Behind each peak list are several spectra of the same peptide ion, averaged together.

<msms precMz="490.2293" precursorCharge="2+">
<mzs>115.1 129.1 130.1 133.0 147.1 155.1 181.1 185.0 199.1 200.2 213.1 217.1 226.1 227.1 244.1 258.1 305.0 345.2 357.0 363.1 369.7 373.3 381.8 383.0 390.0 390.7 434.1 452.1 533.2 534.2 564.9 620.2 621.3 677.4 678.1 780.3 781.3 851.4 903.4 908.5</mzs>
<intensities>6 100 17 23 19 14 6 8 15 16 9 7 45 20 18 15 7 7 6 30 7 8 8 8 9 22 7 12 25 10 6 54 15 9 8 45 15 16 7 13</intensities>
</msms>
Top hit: AGAC[+57.0215]SGLSEK
Confidence: 0.99
Other candidates: none close
Formula: C38H66N12O16S; Theoretical neutral mass: 978.4440 Da
Peak identities:
147.1,y1
363.1,y3
533.2,y5
620.2,y6
780.3,y7
390.7,y7^2
851.4,y8
908.5,y9
129.1,b2
200.2,b3
345.2,y3-18
381.8,y7-18^2
258.1,y2-18 or y5-18^2
534.2,y5 M+1
621.3,y6 M+1
781.3,y7 M+1

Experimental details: organism=Zea mays. Fragmentation: HCD. Expect fragment mass errors of up to 0.5 m/z.